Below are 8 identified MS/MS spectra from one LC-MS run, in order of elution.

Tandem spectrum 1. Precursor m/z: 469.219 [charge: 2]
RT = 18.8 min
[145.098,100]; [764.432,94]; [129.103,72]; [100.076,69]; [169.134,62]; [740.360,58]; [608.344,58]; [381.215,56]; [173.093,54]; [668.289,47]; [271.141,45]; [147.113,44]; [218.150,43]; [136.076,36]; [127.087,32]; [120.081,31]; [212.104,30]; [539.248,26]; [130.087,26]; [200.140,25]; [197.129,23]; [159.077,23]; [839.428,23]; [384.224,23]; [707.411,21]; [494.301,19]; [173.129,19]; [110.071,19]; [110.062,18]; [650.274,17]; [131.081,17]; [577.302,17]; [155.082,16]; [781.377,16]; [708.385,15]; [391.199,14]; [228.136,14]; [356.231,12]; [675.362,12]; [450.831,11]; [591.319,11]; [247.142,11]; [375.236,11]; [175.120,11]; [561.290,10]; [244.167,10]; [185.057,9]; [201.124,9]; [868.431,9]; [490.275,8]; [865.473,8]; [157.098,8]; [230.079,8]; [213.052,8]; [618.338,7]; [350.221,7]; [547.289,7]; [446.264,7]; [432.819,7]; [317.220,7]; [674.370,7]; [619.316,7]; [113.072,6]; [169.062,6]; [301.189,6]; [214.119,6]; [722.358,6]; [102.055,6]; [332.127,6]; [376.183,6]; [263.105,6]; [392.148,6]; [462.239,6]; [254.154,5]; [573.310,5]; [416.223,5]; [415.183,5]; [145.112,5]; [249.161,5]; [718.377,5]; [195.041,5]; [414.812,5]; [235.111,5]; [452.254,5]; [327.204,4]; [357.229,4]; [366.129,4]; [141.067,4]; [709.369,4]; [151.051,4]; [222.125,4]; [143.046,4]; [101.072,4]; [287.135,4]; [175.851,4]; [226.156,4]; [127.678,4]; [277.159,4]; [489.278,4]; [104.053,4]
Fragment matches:
| m/z | ion |
|---|---|
| 147.113 | y1 +K |
| 218.150 | y2 +A |
| 317.220 | y3 +V |
| 446.264 | y4 +E |
| 561.290 | y5 +D |
| 230.079 | b2 +DN |
| 129.103 | y1-H2O |
| 130.087 | y1-NH3 |
| 200.140 | y2-H2O |
| 201.124 | y2-NH3 |
| 213.052 | b2-NH3 |
| 102.055 | immonium E |
| 120.081 | immonium F |
Best candidate: DNFDEVAK, 0.90
Modified residues: none
Molecular formula: C40H60N10O16
Protein's organism: Saccharomyces cerevisiae
Another precursor seems to contribute: ATGVNIYAK (2+), giving b2 173.093, y3 381.215, y4 494.301, y5 608.344, y6 707.411, y7 764.432

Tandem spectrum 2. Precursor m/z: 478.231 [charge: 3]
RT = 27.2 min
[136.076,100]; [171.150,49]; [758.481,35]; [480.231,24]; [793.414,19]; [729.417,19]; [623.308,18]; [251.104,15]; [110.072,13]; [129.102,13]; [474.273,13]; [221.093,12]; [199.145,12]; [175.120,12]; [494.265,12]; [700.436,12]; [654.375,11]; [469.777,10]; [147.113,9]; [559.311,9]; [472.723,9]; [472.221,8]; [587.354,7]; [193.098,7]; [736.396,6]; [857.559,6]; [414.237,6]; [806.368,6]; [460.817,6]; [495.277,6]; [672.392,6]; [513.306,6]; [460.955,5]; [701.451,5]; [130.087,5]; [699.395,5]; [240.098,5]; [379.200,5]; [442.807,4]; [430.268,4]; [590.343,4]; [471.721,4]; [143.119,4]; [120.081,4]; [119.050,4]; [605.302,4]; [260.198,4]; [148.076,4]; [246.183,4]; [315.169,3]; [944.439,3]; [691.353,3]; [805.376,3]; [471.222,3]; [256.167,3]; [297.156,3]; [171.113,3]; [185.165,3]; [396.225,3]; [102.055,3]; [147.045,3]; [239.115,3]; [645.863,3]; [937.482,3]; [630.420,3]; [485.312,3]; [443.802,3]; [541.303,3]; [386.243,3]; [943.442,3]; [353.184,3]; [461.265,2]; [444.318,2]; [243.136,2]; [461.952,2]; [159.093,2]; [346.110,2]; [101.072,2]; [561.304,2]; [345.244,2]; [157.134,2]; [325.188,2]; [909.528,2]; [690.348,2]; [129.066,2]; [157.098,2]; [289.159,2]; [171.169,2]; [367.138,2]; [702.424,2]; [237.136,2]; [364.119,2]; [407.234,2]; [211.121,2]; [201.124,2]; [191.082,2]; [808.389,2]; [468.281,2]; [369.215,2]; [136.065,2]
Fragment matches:
| m/z | ion |
|---|---|
| 175.120 | y1 +R |
| 561.304 | y5 |
| 690.348 | y6 +E |
| 805.376 | y7 +D |
| 471.721 | y8^2+ +H |
| 251.104 | a2 |
| 102.055 | immonium E |
| 110.072 | immonium H |
| 136.076 | immonium Y |
Best candidate: DYLVHDEGEISR, 0.90
Modified residues: none
Molecular formula: C61H93N17O23
Protein's organism: Saccharomyces cerevisiae

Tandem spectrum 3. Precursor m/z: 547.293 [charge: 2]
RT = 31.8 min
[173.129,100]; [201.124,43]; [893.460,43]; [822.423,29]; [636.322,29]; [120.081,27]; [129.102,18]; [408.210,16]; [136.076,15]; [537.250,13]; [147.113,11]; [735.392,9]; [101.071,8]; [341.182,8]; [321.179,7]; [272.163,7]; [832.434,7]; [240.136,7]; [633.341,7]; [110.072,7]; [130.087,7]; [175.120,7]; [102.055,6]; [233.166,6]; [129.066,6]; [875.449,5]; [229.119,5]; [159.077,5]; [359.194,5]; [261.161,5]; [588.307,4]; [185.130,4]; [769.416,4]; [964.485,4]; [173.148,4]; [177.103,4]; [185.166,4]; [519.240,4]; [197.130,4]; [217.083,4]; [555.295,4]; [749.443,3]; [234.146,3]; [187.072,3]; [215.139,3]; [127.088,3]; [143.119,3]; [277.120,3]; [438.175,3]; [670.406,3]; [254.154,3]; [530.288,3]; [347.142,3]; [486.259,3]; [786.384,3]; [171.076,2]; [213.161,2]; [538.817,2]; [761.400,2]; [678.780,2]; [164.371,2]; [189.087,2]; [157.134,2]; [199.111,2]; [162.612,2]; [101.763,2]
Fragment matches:
| m/z | ion |
|---|---|
| 147.113 | y1 +K |
| 234.146 | y2 +S |
| 321.179 | y3 +S |
| 408.210 | y4 +S |
| 537.250 | y5 +E |
| 636.322 | y6 +V |
| 735.392 | y7 +V |
| 822.423 | y8 +S |
| 893.460 | y9 +A |
| 201.124 | b2 +SL |
| 272.163 | b3 +A |
| 359.194 | b4 +S |
| 129.102 | y1-H2O |
| 130.087 | y1-NH3 |
| 519.240 | y5-H2O |
| 875.449 | y9-H2O |
| 254.154 | b3-H2O |
| 341.182 | b4-H2O |
| 173.129 | a2 |
| 157.134 | internal LA-CO |
| 159.077 | internal AS |
| 185.130 | internal LA |
| 189.087 | internal ES-CO |
| 217.083 | internal ES |
| 229.119 | internal VE |
| 102.055 | immonium E |
Best candidate: SLASVVESSSK, 0.99
Modified residues: none
Molecular formula: C45H80N12O19
Protein's organism: Saccharomyces cerevisiae

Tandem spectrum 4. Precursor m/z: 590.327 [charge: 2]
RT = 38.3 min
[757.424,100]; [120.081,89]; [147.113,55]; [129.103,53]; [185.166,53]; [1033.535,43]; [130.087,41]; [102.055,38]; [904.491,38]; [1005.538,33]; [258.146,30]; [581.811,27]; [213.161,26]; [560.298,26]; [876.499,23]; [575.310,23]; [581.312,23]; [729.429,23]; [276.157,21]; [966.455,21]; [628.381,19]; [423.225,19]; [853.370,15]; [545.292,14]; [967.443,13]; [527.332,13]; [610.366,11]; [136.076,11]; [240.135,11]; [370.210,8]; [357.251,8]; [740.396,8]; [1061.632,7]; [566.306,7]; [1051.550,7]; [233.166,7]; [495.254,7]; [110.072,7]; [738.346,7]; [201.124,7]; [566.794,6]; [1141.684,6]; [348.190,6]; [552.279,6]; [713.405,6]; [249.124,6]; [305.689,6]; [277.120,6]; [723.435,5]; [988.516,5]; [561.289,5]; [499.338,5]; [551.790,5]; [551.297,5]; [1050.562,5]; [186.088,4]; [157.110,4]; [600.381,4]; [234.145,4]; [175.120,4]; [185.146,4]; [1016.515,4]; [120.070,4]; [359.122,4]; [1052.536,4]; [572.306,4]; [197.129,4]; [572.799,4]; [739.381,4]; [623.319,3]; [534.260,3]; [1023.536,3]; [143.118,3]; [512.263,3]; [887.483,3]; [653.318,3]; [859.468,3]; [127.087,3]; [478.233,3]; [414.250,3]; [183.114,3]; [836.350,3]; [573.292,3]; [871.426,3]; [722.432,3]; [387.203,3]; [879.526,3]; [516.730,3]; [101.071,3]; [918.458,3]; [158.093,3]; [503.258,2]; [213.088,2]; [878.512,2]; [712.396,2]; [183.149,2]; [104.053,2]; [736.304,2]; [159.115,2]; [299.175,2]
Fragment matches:
| m/z | ion |
|---|---|
| 147.113 | y1 +K |
| 276.157 | y2 +E |
| 423.225 | y3 +F |
| 653.318 | y5 +TE |
| 1023.536 | y9 |
| 414.250 | b4 |
| 527.332 | b5 +L |
| 628.381 | b6 +T |
| 757.424 | b7 +E |
| 904.491 | b8 +F |
| 1033.535 | b9 +E |
| 129.103 | y1-H2O |
| 130.087 | y1-NH3 |
| 258.146 | y2-H2O |
| 534.260 | y4-H2O |
| 1005.538 | y9-H2O |
| 610.366 | b6-H2O |
| 305.689 | b6-H2O^2+ |
| 740.396 | b7-NH3 |
| 370.210 | b7-H2O^2+ |
| 1016.515 | b9-NH3 |
| 499.338 | a5 |
| 600.381 | a6 |
| 729.429 | a7 |
| 876.499 | a8 |
| 581.811 | precursor-NH3^2+ |
| 183.114 | internal IS-H2O |
| 201.124 | internal IS |
| 249.124 | internal EF-CO |
| 277.120 | internal EF |
| 102.055 | immonium E |
| 120.081 | immonium F |
Best candidate: RGISLTEFEK, 0.99
Modified residues: none
Molecular formula: C52H86N14O17
Protein's organism: Saccharomyces cerevisiae

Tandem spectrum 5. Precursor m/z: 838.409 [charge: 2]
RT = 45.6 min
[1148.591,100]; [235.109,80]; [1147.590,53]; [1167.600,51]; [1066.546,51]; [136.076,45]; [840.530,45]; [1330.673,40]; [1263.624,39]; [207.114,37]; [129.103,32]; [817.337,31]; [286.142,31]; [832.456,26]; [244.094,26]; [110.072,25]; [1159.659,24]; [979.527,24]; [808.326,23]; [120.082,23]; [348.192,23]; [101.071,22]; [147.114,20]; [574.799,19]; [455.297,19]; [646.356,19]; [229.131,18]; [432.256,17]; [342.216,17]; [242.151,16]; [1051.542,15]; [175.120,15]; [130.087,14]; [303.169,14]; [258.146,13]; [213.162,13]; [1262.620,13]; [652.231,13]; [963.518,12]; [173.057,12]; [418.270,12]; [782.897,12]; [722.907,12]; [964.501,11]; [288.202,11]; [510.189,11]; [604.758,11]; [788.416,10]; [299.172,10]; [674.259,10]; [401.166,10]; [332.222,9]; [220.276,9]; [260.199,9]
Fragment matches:
| m/z | ion |
|---|---|
| 147.114 | y1 +K |
| 260.199 | y2 +L |
| 418.270 | y4 +SA |
| 1147.590 | y11 |
| 1262.620 | y12 +D |
| 173.057 | b2 +DG |
| 286.142 | b3 +L |
| 129.103 | y1-H2O |
| 130.087 | y1-NH3 |
| 258.146 | a3 |
| 101.071 | immonium Q |
Best candidate: DGLQDPSSELDTSALK, 0.90
Modified residues: none
Molecular formula: C69H114N18O30
Protein's organism: Saccharomyces cerevisiae

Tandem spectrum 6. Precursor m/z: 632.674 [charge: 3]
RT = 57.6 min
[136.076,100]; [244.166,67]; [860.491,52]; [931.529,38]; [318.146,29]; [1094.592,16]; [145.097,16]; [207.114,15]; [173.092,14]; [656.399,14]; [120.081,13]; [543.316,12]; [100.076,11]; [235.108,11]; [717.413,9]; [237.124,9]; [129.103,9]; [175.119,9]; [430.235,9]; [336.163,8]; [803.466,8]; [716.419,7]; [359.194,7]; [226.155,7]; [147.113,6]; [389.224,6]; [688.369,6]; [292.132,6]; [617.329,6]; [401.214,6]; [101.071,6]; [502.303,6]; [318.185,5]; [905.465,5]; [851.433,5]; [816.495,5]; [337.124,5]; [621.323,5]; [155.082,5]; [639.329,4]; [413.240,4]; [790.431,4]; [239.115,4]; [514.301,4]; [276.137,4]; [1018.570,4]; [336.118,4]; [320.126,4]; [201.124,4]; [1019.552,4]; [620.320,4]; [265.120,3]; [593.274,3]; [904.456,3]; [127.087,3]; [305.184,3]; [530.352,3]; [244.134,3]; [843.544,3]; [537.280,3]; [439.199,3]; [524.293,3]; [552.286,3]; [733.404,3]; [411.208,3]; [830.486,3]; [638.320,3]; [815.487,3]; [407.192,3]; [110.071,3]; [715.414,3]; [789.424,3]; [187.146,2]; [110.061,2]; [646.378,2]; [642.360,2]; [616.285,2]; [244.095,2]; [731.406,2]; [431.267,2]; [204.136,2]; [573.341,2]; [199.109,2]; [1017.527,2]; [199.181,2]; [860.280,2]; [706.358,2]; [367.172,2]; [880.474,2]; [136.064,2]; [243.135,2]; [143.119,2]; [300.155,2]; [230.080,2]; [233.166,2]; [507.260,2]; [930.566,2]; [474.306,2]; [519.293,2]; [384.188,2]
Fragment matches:
| m/z | ion |
|---|---|
| 175.119 | y1 +R |
| 401.214 | y3 +PE |
| 514.301 | y4 +L |
| 642.360 | y5 +Q |
| 789.424 | y6 +F |
| 904.456 | y7 +D |
| 1017.527 | y8 +L |
| 239.115 | b2 +TH |
| 367.172 | b3 +Q |
| 537.280 | b5 +VA |
| 638.320 | b6 +T |
| 384.188 | y3-NH3 |
| 621.323 | y10-NH3^2+ |
| 620.320 | b6-H2O |
| 733.404 | b7-H2O |
| 101.071 | immonium Q |
| 110.071 | immonium H |
| 120.081 | immonium F |
Best candidate: THQVATIQLDFQLPER, 0.90
Modified residues: none
Molecular formula: C84H134N24O26
Protein's organism: Saccharomyces cerevisiae

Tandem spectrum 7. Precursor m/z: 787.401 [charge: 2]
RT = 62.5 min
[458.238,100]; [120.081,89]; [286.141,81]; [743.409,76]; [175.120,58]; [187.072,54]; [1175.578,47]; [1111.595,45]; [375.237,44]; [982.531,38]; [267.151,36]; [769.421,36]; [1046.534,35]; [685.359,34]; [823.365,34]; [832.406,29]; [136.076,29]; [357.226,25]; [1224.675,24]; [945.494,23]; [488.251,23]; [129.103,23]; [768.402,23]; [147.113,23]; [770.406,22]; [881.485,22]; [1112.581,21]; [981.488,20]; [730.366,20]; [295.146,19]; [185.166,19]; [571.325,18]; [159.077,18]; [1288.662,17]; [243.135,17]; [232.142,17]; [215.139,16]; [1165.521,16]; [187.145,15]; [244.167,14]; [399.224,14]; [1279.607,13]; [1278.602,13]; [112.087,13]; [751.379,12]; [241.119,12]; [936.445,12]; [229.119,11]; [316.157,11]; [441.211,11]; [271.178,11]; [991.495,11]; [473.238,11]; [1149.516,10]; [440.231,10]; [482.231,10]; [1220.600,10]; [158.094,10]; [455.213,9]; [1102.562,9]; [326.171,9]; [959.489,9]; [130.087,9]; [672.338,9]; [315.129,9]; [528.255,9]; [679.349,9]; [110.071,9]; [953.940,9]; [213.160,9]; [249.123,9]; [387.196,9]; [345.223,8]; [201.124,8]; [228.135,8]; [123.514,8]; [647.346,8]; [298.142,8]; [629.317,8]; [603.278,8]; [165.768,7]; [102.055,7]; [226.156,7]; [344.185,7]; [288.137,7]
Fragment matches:
| m/z | ion |
|---|---|
| 175.120 | y1 +R |
| 232.142 | y2 +G |
| 458.238 | y4 +PE |
| 571.325 | y5 +L |
| 685.359 | y6 +N |
| 832.406 | y7 +M(ox) |
| 945.494 | y8 +L |
| 1046.534 | y9 +T |
| 1175.578 | y10 +E |
| 1288.662 | y11 +I |
| 187.072 | b2 +DA |
| 286.141 | b3 +V |
| 399.224 | b4 +I |
| 629.317 | b6 +ET |
| 158.094 | y1-NH3 |
| 440.231 | y4-H2O |
| 441.211 | y4-NH3 |
| 768.402 | y7-CH4SO |
| 881.485 | y8-CH4SO |
| 982.531 | y9-CH4SO |
| 159.077 | a2 |
| 326.171 | internal IET-H2O |
| 344.185 | internal IET |
| 102.055 | immonium E |
| 112.087 | immonium R-NH3 |
Best candidate: DAVIETLM(ox)NLPEGR, 0.99
Modified residues: oxidation on M8
Molecular formula: C66H112N18O24S
Protein's organism: Saccharomyces cerevisiae

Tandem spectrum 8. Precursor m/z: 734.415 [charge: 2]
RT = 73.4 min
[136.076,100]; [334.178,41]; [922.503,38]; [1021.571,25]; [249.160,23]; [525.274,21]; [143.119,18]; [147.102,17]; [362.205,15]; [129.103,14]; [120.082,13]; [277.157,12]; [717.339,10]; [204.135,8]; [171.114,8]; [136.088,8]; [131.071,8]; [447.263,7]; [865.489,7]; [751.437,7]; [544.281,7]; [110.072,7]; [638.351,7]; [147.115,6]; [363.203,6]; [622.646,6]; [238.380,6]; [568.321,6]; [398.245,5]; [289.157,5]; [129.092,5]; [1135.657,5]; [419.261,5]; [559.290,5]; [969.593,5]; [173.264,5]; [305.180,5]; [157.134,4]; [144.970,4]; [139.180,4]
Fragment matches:
| m/z | ion |
|---|---|
| 147.115 | y1 +K |
| 204.135 | y2 +G |
| 305.180 | y3 +T |
| 362.205 | y4 +G |
| 525.274 | y5 +Y |
| 638.351 | y6 +L |
| 751.437 | y7 +L |
| 865.489 | y8 +N |
| 922.503 | y9 +G |
| 1021.571 | y10 +V |
| 171.114 | b2 +GI |
| 334.178 | b3 +Y |
| 447.263 | b4 +L |
| 129.103 | y1-H2O |
| 143.119 | a2 |
| 249.160 | internal IY-CO |
| 277.157 | internal IY |
| 136.076 | immonium Y |
Best candidate: GIYLVGNLLYGTGK, 0.99
Modified residues: none
Molecular formula: C69H110N16O19
Protein's organism: Saccharomyces cerevisiae

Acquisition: The origin of the sample is Saccharomyces cerevisiae. The sample: material: mitochondria; genotype: wild type; method: Orbitrap Exploris 480, DDA positive mode. The proteins had been digested by trypsin. Ion dissociation was performed by HCD.